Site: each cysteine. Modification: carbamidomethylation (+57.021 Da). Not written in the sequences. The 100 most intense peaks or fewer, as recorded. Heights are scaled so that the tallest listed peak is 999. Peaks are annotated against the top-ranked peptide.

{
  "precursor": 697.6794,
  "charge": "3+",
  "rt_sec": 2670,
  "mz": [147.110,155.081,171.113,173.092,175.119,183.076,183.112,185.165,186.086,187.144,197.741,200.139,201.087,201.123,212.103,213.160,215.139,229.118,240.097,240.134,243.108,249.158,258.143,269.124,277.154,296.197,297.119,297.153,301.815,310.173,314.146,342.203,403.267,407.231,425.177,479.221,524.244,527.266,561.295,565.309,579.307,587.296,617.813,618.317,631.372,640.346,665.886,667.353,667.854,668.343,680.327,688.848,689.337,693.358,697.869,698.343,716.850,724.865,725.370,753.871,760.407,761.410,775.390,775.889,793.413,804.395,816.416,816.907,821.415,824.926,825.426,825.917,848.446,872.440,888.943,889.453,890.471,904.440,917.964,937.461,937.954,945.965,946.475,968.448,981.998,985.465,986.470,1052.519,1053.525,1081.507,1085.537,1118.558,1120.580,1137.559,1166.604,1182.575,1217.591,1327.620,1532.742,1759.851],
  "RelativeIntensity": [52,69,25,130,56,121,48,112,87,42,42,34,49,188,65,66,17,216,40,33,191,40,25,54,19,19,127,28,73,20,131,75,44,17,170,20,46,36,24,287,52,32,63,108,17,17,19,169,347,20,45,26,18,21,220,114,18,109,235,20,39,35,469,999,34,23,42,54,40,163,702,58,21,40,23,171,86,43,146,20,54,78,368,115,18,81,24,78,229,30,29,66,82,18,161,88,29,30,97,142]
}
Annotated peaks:
175.119  y1+
565.309  y5+
680.327  y6+
793.413  y7+
1120.580  y10+
617.813  y11++
667.353  y12++
724.865  y13++
775.390  y14++
824.926  y15++
888.943  y16++
945.965  y18++
201.087  b2+
1217.591  y11-NH3+
1532.742  y14-NH3+
816.416  y15-NH3++
1759.851  y16-NH3+
937.461  y18-NH3++
183.076  b2-H2O+
240.097  b3-H2O+
297.119  b4-H2O+
425.177  b5-H2O+
524.244  b6-H2O+
173.092  a2+
186.086  internal AGG
243.108  internal GGQ
314.146  internal AGGQ
Call: EAGGQVTDVNGNRLDFSVGR
Estimated probability: 0.99
Molecular formula: C86H139N29O32
Monoisotopic mass: 2090.0141 Da
Precursor mass error: +1.1 ppm
Backbone bonds with an ion: 12 of 19
Measured neutral mass: 2090.016 Da
Residues whose order the peaks leave open: E1-A2, G11-R13, F16-G19
Likely also present: IVTIM[+15.9949]QNPTAYK (2+), giving b2+ 213.160, y2+ 310.173, y6+ 693.358, y7+ 821.415, y8+ 968.448, y10+ 1182.575

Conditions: Source species: Sordaria macrospora. Sample details: strain: R19027 (wild type); genotype: wild type; genome: PRJNA391581; material: mycelium; time: 7 days; medium: BMM liquid medium; method: trypsin digestion, pH 8. Digestion protease: trypsin.